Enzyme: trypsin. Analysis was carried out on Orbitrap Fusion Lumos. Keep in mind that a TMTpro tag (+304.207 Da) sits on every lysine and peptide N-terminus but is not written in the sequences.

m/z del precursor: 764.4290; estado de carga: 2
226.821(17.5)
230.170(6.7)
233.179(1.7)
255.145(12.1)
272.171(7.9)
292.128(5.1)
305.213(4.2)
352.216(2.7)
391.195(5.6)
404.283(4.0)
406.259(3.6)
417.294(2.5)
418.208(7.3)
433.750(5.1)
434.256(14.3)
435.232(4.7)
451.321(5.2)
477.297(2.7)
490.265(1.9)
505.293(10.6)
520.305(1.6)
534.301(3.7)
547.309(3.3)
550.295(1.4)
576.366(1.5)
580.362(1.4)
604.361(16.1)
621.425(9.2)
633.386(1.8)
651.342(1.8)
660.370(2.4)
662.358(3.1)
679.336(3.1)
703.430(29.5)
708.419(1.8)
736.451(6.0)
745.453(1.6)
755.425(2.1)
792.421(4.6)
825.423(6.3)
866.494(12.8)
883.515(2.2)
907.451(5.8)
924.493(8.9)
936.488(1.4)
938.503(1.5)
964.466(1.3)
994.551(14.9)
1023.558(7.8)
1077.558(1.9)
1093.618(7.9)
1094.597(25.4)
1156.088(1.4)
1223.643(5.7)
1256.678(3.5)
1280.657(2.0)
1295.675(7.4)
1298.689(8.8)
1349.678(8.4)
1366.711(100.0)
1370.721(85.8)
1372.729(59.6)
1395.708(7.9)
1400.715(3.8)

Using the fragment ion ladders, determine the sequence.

For the precursor at m/z 764.4290 in charge state 2+, the neutral mass is 1526.843 Da.

With water plus a proton (19.018) as the starting point, the y ladder from the C-terminus reads:
y2 272.171: +253.153 = a mass that would fit P + R
y3 435.232: +163.061 = Y
y4 534.301: +99.069 = V
y5 662.358: +128.057 = Q
y6 825.423: +163.065 = Y
y7 924.493: +99.070 = V
y8 1023.558: +99.065 = V
y9 1094.597: +71.039 = A
Gap from the last y ion to MH+: 433.25 = E with the terminal +304.21

Reading from the N-terminal end, the b series starts at a proton (1.007):
b1 434.256: +433.249 = E with the terminal +304.21
b2 505.293: +71.037 = A
b3 604.361: +99.068 = V
b4 703.430: +99.069 = V
b5 866.494: +163.064 = Y
b6 994.551: +128.057 = Q
b7 1093.618: +99.067 = V
b8 1256.678: +163.060 = Y
What remains between the final b ion and the whole peptide (MH+, less water)? 253.16 = a mass that would fit P + R

Result: EAVVYQVY[253.153 Da], incomplete where a mass is shown.

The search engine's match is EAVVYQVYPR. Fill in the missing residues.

253.153 Da is PR, whose residues add up to 253.154.
The whole peptide comes to 1526.842 Da, against 1526.843 measured.

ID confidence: 0.99
Peak assignments: y2-NH3 (255.15), y2 (272.17), whole tag (305.21), int. VYQ (391.20), a1 (406.26), y3-NH3 (418.21), b1 (434.26), y3 (435.23), a2 (477.30), int. VVYQ (490.27), b2 (505.29), y4 (534.30), a3 (576.37), b3 (604.36), y5 (662.36), b4 (703.43), precursor-H2O^2+ (755.43), y6 (825.42), b5 (866.49), y7 (924.49), b6 (994.55), y8 (1023.56), b7 (1093.62), y9 (1094.60), b8 (1256.68)
Probably co-isolated: MNELDGIK, charge 2, m/z 764.44; its peaks: y1 (451.32), b2 (550.30), y3 (621.43), b3 (679.34), y4 (736.45), b4 (792.42), b5 (907.45), b6 (964.47), b7 (1077.56)